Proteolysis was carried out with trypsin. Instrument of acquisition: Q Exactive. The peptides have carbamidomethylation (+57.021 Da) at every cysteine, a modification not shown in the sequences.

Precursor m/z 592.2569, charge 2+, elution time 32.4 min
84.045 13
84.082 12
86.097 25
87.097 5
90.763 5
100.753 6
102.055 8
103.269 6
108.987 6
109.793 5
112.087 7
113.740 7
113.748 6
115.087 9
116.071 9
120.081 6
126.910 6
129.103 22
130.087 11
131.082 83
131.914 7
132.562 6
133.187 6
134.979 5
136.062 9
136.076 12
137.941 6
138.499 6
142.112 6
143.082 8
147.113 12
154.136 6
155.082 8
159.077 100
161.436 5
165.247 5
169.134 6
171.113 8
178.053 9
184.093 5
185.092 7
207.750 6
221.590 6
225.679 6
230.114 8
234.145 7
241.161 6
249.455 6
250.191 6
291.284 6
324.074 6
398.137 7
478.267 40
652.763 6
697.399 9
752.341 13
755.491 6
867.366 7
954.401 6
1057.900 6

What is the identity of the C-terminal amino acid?
K, lysine.

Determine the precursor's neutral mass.
1182.499 Da = 2 × (m/z − 1.00728).

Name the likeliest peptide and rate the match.
#1 SAASDGGCPFSK (secure)

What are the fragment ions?
| m/z | ion |
|---|---|
| 84.082 | imm(K-NH3) |
| 115.087 | internal AA-CO |
| 120.081 | imm(F) |
| 129.103 | y1-H2O |
| 130.087 | y1-NH3 |
| 131.082 | a2 |
| 143.082 | internal AA |
| 147.113 | y1 |
| 159.077 | b2 |
| 230.114 | b3 |
| 234.145 | y2 |
| 478.267 | y4 |
| 752.341 | y7 |
| 867.366 | y8 |
| 954.401 | y9 |

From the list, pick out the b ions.
b2 and b3.

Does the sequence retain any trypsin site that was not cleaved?
It has none.